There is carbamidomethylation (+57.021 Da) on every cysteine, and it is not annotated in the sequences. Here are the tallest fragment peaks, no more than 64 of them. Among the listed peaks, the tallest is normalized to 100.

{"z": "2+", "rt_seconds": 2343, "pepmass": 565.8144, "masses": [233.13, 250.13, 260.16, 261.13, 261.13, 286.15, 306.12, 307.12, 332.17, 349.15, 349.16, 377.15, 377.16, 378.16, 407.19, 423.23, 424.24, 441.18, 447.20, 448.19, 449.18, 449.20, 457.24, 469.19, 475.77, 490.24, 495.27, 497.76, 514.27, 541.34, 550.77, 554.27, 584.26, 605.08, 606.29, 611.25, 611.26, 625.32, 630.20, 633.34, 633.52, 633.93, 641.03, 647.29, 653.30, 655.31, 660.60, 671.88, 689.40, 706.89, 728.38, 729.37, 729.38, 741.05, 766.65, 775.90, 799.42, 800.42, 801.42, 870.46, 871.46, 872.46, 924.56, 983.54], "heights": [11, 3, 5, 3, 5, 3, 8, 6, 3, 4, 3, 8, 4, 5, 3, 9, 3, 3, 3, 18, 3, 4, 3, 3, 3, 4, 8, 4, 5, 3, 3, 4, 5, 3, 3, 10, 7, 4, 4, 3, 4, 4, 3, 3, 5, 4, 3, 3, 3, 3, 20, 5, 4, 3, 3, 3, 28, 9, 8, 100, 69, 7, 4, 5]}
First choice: FIAAYAAYLK
Conf.: 99%
Mods: none | Elemental formula: C57H83N11O13 | Precursor mass error: -2.6 ppm | Matched intensity: 41% | Source protein: 40S small subunit ribosomal protein eS19 (A0A7L5NZT1) | Position in protein: 17-26 | Precursor neutral mass: 1129.614 Da
Peak annotations: 260.16 is y2 | 423.23 is y3 | 728.38 is y6 | 799.42 is y7 | 870.46 is y8 | 983.54 is y9 | 261.13 is b2 | 332.17 is b3 | 233.13 is a2 | 424.24 is y3 iso1 | 729.37 is y6 iso1 | 800.42 is y7 iso1

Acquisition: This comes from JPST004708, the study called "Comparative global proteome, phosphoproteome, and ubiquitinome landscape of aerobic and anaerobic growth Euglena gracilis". The sample was prepared from Euglena gracilis. Conditions of this sample: strain: NIES-48; material: cells; treatment: anaerobic (sealed, dark, no shaking, 2 days); medium: nitrogen-free modified Cramer-Myers medium pH 3.5; extract: K-epsilon-GG ubiquitin remnant peptide enrichment; method: timsTOF HT, 60 min gradient, DDA. Digestion: trypsin. Fragment m/z values are accurate only to about 0.5.